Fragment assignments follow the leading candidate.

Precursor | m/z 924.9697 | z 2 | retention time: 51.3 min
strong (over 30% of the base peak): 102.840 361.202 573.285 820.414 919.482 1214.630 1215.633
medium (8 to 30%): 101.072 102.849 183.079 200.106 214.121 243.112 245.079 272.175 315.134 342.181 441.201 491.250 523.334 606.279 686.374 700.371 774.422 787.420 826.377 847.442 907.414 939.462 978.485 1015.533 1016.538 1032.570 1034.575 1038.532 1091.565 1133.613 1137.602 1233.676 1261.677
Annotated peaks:
y5 491.250
y6 +D 606.279
y8 +TI 820.414
y9 +V 919.482
y10 +L 1032.570
y11 +T 1133.613
y12 +Q 1261.677
b2 +ED 245.079
y10-NH3 1015.533
b4-H2O 441.201
Q immonium 101.072
Putative IDs:
* EDITEQTLVTIDGADTK [0.99]
Chemical formula: C77H129N19O33
Monoisotopic mass: 1847.9000 Da
Observed mass: 1847.925 Da

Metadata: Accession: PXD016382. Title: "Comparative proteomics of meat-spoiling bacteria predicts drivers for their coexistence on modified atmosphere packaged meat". Conditions of this sample: material: bacterial cells; medium: meat simulation medium; time: exponential growth phase. Proteolytic enzyme: trypsin. MS2 spectra: HCD, acquired on Q Exactive HF-X.